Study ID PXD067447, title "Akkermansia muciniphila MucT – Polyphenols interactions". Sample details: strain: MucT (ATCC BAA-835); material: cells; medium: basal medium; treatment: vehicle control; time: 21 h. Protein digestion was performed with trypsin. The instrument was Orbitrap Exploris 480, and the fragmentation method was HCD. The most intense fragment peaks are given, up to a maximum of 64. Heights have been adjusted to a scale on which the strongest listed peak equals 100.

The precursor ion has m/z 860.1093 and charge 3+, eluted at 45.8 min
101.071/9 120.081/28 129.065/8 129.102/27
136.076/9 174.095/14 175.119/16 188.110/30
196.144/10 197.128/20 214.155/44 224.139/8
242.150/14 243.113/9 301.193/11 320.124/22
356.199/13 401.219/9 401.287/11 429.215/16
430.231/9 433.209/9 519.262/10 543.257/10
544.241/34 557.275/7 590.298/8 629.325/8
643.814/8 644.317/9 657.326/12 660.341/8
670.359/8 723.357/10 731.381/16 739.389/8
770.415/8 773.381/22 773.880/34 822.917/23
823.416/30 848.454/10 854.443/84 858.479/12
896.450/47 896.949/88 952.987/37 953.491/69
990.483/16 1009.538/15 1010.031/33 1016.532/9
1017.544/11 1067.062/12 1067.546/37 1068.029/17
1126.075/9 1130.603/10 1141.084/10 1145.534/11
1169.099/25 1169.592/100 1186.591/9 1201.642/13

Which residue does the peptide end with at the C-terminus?
Arginine, symbol R.

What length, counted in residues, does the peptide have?
Length: 23 residues.

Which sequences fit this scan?
QIGFDIIFVTSAPTDDEGRDLLR - 0.99

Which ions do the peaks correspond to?
ion	m/z
a1	101.071
immonium F	120.081
y1	175.119
a2	214.155
b2-H2O	224.139
b2	242.150
internal-GFD	320.124
y3	401.287
b4-NH3	429.215
internal-IGFD	433.209
b5-H2O	543.257
b5-NH3	544.241
y11++	643.814
y11++ 13C	644.317
b6-NH3	657.326
b7-NH3	770.415
y14++	773.381
y14++ 13C	773.880
y15++	822.917
y15++ 13C	823.416
precursor-NH3+++	854.443
y7	858.479
y16++	896.450
y16++ 13C	896.949
y17++	952.987
y17++ 13C	953.491
y18++	1009.538
b9-NH3	1016.532
b9-NH3 13C	1017.544
y19++	1067.062
y21++	1169.099

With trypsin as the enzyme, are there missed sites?
The enzyme failed to cut after R19, giving a count of 1.

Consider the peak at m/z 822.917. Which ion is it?
The signal at m/z 822.917 is annotated y15++: the last 15 residues (VTSAPTDDEGRDLLR), charge 2+.

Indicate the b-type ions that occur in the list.
b2.